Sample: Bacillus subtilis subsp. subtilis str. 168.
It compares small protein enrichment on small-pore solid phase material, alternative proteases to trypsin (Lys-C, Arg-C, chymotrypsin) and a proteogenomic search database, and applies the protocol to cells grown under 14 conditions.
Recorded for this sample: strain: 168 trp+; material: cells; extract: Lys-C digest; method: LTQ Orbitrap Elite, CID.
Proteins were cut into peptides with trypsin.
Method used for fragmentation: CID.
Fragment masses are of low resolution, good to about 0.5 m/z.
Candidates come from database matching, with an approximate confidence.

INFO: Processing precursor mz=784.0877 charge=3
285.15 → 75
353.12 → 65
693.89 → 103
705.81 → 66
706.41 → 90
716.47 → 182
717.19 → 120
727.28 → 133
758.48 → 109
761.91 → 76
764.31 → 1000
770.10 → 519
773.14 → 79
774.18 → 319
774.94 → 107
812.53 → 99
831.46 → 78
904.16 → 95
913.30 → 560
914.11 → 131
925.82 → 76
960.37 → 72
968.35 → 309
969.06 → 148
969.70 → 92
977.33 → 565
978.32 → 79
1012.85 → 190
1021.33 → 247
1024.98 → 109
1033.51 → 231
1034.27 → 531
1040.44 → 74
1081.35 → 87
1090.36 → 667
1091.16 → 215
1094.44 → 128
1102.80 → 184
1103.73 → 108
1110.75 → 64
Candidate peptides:
- [Carbamyl]-QLLQYDDVLRQQREVIYK: highly likely, 85%
Monoisotopic mass: 2349.2441 Da | Error: -1.2 ppm | Bonds covered: 9 of 17 | From protein: Protein translocase subunit SecA (secA, P28366) | Residues: 595-612 | Protein's organism: Bacillus subtilis | Order not fixed by the main ion series: V8-I16
Fragment matches:
1090.36	y17^2+
977.33	y15^2+
913.30	y14^2+
774.18	y12^2+
1021.33	b16^2+
1033.51	y16^2+
1102.80	b17^2+
716.47	y11^2+
727.28	y17^3+
904.16	y14-H2O^2+
831.46	y13^2+
285.15	b2